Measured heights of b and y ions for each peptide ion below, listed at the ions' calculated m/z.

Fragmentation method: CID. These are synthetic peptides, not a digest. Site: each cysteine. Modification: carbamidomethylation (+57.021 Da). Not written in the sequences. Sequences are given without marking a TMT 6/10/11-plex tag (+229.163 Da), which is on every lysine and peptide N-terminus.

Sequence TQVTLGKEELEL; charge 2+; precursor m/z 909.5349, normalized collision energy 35
331.22 4 b1
459.28 12 b2
495.29 1 y6(2+)
558.34 13 b3
580.34 2 y8(2+)
593.88 15 b7(2+)
630.87 2 y9(2+)
658.40 23 b8(2+)
659.39 15 b4
680.40 2 y10(2+)
722.92 57 b9(2+)
744.43 5 y11(2+)
772.48 12 b5
779.47 54 b10(2+)
829.50 24 b6
843.99 100 b11(2+)
989.57 6 y6
1046.59 24 y7
1159.68 11 y8
1186.76 2 b7
1260.72 19 y9
1315.80 1 b8
1359.79 7 y10
1487.85 4 y11

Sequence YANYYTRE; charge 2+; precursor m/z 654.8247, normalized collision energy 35
304.16 2 y2
366.17 2 y5(2+)
393.23 21 b1
405.21 4 y3
458.71 1 y7(2+)
464.27 12 b2
568.27 12 y4
578.31 29 b3
581.30 100 b7(2+)
731.34 12 y5
741.38 56 b4
845.38 17 y6
904.44 51 b5
916.42 41 y7
1005.49 25 b6

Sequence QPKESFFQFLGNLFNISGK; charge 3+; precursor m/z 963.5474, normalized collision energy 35
358.23 9 b1
376.28 12 y1
406.77 1 b3(2+)
433.30 12 y2
471.29 8 b4(2+)
514.81 3 b5(2+)
520.33 44 y3
588.34 11 b6(2+)
589.84 3 y9(2+)
633.41 23 y4
646.38 4 y10(2+)
661.88 9 b7(2+)
719.92 5 y11(2+)
725.91 65 b8(2+)
747.46 48 y5
799.44 79 b9(2+)
812.54 4 b3
855.98 97 b10(2+)
857.48 12 y13(2+)
884.50 48 b11(2+)
894.52 71 y6
931.01 8 y14(2+)
941.58 100 b4
974.53 1 y15(2+)
998.06 56 b13(2+)
1007.61 17 y7
1028.61 1 b5
1071.59 49 b14(2+)
1121.65 17 y8
1128.61 60 b15(2+)
1175.68 8 b6
1178.67 45 y9
1185.16 59 b16(2+)
1228.67 19 b17(2+)
1257.18 5 b18(2+)
1266.21 15 y18(2+)
1291.76 15 y10
1322.75 7 b7
1438.83 7 y11
1450.81 7 b8
1566.88 3 y12
1597.88 4 b9
1710.96 3 b10
1713.95 1 y13
1767.98 3 b11

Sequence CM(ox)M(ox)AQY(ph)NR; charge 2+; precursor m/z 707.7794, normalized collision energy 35
289.16 18 y2
390.20 94 b1
532.19 71 y3
537.24 60 b2
660.25 100 y4
684.27 98 b3
731.29 98 y5
755.31 43 b4
878.32 50 y6
883.37 78 b5
1025.36 32 y7
1126.40 26 b6
1240.44 59 b7

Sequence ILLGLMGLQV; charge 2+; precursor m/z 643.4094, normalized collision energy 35
246.14 27 y2
343.25 13 b1
416.25 33 y4
456.34 20 b2
547.29 20 y5
569.42 27 b3
626.44 33 b4
717.40 7 y7
739.53 33 b5
870.57 67 b6
927.59 40 b7
943.56 7 y9
1040.67 100 b8

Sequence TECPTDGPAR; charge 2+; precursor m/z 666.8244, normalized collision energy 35
331.22 2 b1
400.23 85 y4
460.26 9 b2
620.29 10 b3
713.36 4 y7
818.39 3 b5
873.39 7 y8
933.42 100 b6
990.44 4 b7
1002.43 3 y9
1158.53 3 b9

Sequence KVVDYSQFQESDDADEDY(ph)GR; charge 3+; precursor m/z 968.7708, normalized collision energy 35
294.22 2 b1(2+)
343.75 7 b2(2+)
360.12 1 y5(2+)
393.29 13 b3(2+)
450.80 85 b4(2+)
453.16 2 y7(2+)
475.17 24 y3
532.33 14 b5(2+)
568.18 2 y9(2+)
575.85 14 b6(2+)
587.43 11 b1
590.20 13 y4
611.70 1 y10(2+)
639.88 62 b7(2+)
676.22 3 y11(2+)
686.50 8 b2
713.41 23 b8(2+)
719.24 10 y5
740.25 6 y12(2+)
777.44 63 b9(2+)
785.56 8 b3
813.78 8 y13(2+)
834.27 23 y6
841.96 57 b10(2+)
877.81 7 y14(2+)
885.48 24 b11(2+)
900.59 33 b4
905.30 100 y7
921.33 13 y15(2+)
942.99 69 b12(2+)
1000.50 71 b13(2+)
1002.86 5 y16(2+)
1020.33 38 y8
1036.02 32 b14(2+)
1060.37 4 y17(2+)
1063.66 15 b5
1093.54 58 b15(2+)
1109.91 1 y18(2+)
1135.36 17 y9
1150.69 14 b6
1158.06 7 b16(2+)
1159.44 2 y19(2+)
1215.57 37 b17(2+)
1222.39 45 y10
1278.75 18 b7
1337.09 10 b18(2+)
1351.43 9 y11
1365.60 4 b19(2+)
1425.81 11 b8
1479.49 1 y12
1553.87 4 b9
1626.56 7 y13
1682.92 1 b10
1841.65 2 y15

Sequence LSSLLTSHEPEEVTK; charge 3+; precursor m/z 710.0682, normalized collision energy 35
376.28 5 y1
466.27 6 y6(2+)
477.32 13 y2
517.32 1 b3
534.82 11 b8(2+)
576.39 8 y3
599.32 100 y8(2+)
630.40 3 b4
647.86 3 b10(2+)
693.36 1 y10(2+)
743.49 6 b5
776.91 10 b12(2+)
826.44 10 b13(2+)
834.48 2 y5
844.53 7 b6
876.96 1 b14(2+)
893.48 2 y14(2+)
931.53 85 y6
1060.57 5 y7
1068.63 2 b8
1197.63 6 y8

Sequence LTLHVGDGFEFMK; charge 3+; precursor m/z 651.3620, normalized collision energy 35
343.25 5 b1
347.73 58 b4(2+)
376.28 55 y1
397.26 20 b5(2+)
425.77 19 b6(2+)
444.30 9 b2
483.28 56 b7(2+)
507.32 78 y2
511.80 97 b8(2+)
551.78 1 y7(2+)
557.39 56 b3
580.29 3 y8(2+)
585.33 75 b9(2+)
629.82 30 y9(2+)
654.38 10 y3
694.44 65 b4
698.35 5 y10(2+)
723.38 100 b11(2+)
754.89 2 y11(2+)
783.43 78 y4
788.91 28 b12(2+)
793.51 22 b5
805.42 3 y12(2+)
850.53 2 b6
930.50 14 y5
965.56 3 b7
987.52 30 y6
1022.58 3 b8
1102.54 6 y7
1159.57 22 y8
1169.65 1 b9
1258.63 3 y9

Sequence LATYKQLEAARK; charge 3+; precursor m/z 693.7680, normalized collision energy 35
302.21 1 y3(2+)
337.73 24 y4(2+)
343.25 18 b1
376.28 37 y1
402.25 3 y5(2+)
414.29 14 b2
458.79 4 y6(2+)
515.34 12 b3
518.33 17 b5(2+)
522.82 5 y7(2+)
532.38 2 y2
582.36 25 b6(2+)
603.41 4 y3
638.91 24 b7(2+)
674.45 100 y4
678.40 20 b4
701.45 6 y8(2+)
703.43 24 b8(2+)
738.94 15 b9(2+)
774.46 13 b10(2+)
782.98 27 y9(2+)
803.49 13 y5
833.51 41 y10(2+)
852.51 47 b11(2+)
869.02 59 y11(2+)
916.58 15 y6
1035.66 3 b5
1044.64 5 y7
1163.72 2 b6
1276.80 3 b7
1405.85 10 b8
1547.92 2 b10
1564.96 3 y9